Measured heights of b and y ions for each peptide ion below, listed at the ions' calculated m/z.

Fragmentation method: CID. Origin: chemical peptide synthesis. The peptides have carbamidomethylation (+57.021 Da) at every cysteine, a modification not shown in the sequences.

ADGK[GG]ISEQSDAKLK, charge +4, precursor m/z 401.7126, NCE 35
147.113 [100] y1
187.071 [1200] b2
230.168 [2200] y4(2+)
244.093 [800] b3
260.197 [100] y2
263.820 [100] y7(3+)
300.161 [1400] b5(2+)
331.198 [500] y6(2+)
335.845 [3101] y9(3+)
343.677 [700] b6(2+)
373.540 [1801] y10(3+)
395.227 [600] y7(2+)
448.885 [200] b12(3+)
454.253 [1000] y11(3+)
459.329 [2100] y4
472.228 [200] b8(2+)
473.260 [10000] y12(3+)
486.231 [1300] b4
503.264 [9199] y9(2+)
511.602 [2600] y13(3+)
515.744 [300] b9(2+)
559.806 [1801] y10(2+)
573.257 [500] b10(2+)
574.356 [500] y5
599.315 [800] b5
661.388 [200] y6

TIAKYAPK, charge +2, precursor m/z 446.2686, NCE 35
147.113 [100] y1
215.139 [1700] b2
244.166 [800] y2
286.176 [300] b3
315.203 [200] y3
339.203 [1100] y6(2+)
395.745 [500] y7(2+)
414.271 [300] b4
478.266 [900] y4
577.334 [200] b5
606.361 [900] y5
648.372 [1000] b6
677.398 [10000] y6
745.424 [300] b7

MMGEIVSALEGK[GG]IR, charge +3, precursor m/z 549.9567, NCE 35
175.119 [200] y1
263.088 [600] b2
288.203 [500] y2
294.185 [100] y4(2+)
415.248 [400] y6(2+)
449.152 [200] b4
450.767 [100] y7(2+)
494.283 [400] y8(2+)
530.341 [400] y3
543.817 [200] y9(2+)
562.236 [200] b5
587.362 [2300] y4
600.359 [600] y10(2+)
661.305 [400] b6
664.880 [200] y11(2+)
693.391 [10000] y12(2+)
716.405 [1400] y5
758.911 [1899] y13(2+)
819.374 [900] b8
829.489 [400] y6
900.526 [100] y7
932.458 [200] b9
987.558 [200] y8

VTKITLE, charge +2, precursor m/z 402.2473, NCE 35
148.060 [2500] y1
201.123 [3750] b2
603.371 [10000] y5
656.434 [5000] b6
704.419 [3750] y6

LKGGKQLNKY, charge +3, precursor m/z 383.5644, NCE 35
182.081 [400] y1
242.186 [900] b2
306.695 [200] b6(2+)
310.176 [100] y2
333.184 [200] y5(2+)
356.229 [200] b4
363.237 [200] b7(2+)
424.219 [200] y3
425.743 [200] y7(2+)
454.253 [10000] y8(2+)
484.324 [1300] b5
518.301 [1801] y9(2+)
537.303 [300] y4

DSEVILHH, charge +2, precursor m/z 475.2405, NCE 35
156.077 [1700] y1
203.066 [1100] b2
293.136 [1000] y2
309.690 [300] y5(2+)
332.109 [3999] b3
374.211 [1600] y6(2+)
406.220 [4700] y3
417.727 [2700] y7(2+)
431.177 [4399] b4
519.304 [10000] y4
544.261 [1400] b5
618.372 [6401] y5
657.345 [500] b6
747.415 [1801] y6
794.404 [2000] b7

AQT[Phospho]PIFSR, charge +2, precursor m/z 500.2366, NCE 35
175.119 [2800] y1
200.103 [2000] b2
262.151 [800] y2
310.182 [500] y5(2+)
381.117 [3601] b3
400.689 [200] y6(2+)
409.219 [1700] y3
464.718 [400] y7(2+)
478.170 [700] b4
522.303 [500] y4
591.254 [400] b5
619.356 [10000] y5
738.322 [100] b6
800.370 [1899] y6
825.354 [100] b7

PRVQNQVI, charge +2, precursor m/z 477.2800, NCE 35
231.170 [400] y2
254.161 [300] b2
353.230 [500] b3
362.198 [2600] b6(2+)
411.733 [10000] b7(2+)
601.330 [100] y5
700.399 [100] y6
723.390 [1801] b6
822.458 [1100] b7

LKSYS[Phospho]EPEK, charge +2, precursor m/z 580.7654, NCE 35
242.186 [4500] b2
246.644 [100] b4(2+)
276.155 [800] y2
329.218 [2100] b3
330.144 [300] b5(2+)
373.208 [6401] y3
394.665 [300] b6(2+)
443.191 [800] b7(2+)
460.176 [3101] y7(2+)
492.282 [1500] b4
502.251 [3301] y4
507.713 [1801] b8(2+)
524.223 [4399] y8(2+)
659.280 [400] b5
669.249 [1600] y5
788.323 [1000] b6
832.312 [800] y6
885.375 [200] b7
919.344 [10000] y7
1014.418 [1600] b8
1047.439 [100] y8

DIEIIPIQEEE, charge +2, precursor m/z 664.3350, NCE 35
229.118 [1428] b2
277.103 [2286] y2
358.161 [3713] b3
471.245 [857] b4
534.204 [9428] y4
584.329 [1143] b5
647.288 [5711] y5
681.382 [1714] b6
794.466 [286] b7
857.425 [286] y7
922.524 [857] b8
970.509 [7427] y8
1051.567 [10000] b9
1180.610 [2000] b10

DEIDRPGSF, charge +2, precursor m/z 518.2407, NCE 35
166.086 [700] y1
245.077 [6699] b2
253.118 [300] y2
310.140 [100] y3
315.148 [100] b5(2+)
339.664 [200] y6(2+)
358.161 [2300] b3
396.206 [1400] y7(2+)
407.193 [6802] y4
435.701 [1400] b8(2+)
460.727 [900] y8(2+)
473.188 [1100] b4
563.294 [1300] y5
629.289 [6699] b5
678.321 [8599] y6
783.363 [400] b7
791.405 [10000] y7
870.395 [1100] b8